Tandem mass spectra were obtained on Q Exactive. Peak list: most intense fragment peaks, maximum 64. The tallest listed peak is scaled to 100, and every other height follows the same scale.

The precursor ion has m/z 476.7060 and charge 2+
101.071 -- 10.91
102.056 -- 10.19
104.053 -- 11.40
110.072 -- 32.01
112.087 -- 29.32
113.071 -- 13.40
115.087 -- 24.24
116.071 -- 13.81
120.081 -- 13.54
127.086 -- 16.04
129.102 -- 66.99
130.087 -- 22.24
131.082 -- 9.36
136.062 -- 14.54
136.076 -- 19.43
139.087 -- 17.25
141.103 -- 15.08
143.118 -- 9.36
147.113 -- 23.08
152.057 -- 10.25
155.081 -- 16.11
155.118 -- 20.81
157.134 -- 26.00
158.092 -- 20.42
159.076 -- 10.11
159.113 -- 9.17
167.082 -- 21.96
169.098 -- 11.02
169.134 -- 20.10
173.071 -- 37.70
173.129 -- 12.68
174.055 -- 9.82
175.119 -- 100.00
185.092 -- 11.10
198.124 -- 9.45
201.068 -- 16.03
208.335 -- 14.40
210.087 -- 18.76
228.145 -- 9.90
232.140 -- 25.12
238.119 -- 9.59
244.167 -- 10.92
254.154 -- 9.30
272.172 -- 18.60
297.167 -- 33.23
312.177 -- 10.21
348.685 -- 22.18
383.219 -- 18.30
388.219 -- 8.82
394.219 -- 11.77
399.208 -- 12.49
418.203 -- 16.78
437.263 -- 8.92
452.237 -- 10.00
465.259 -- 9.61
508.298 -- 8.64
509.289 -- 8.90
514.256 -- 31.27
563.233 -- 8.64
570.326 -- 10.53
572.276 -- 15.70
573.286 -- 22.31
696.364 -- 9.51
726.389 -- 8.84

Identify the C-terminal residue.
The residue is arginine (R).

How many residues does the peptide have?
8 residues long.

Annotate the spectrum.
175.119 = y1+, 312.177 = y2+, 383.219 = y3+, 514.256 = y4+, 159.076 = b2+, 158.092 = y1-NH3+, 696.364 = y6-H3PO4+, 348.685 = y6-H3PO4++, 131.082 = a2+, 104.053 = immonium M, 110.072 = immonium H, 112.087 = immonium R-NH3

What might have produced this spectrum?
ASS(ph)IMAHR (very strong, 98%)

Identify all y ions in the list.
y1, y2, y3 and y4.

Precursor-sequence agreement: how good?
Calculation gives m/z 476.7072, hence an error of -2.4 ppm.

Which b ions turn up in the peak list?
b2.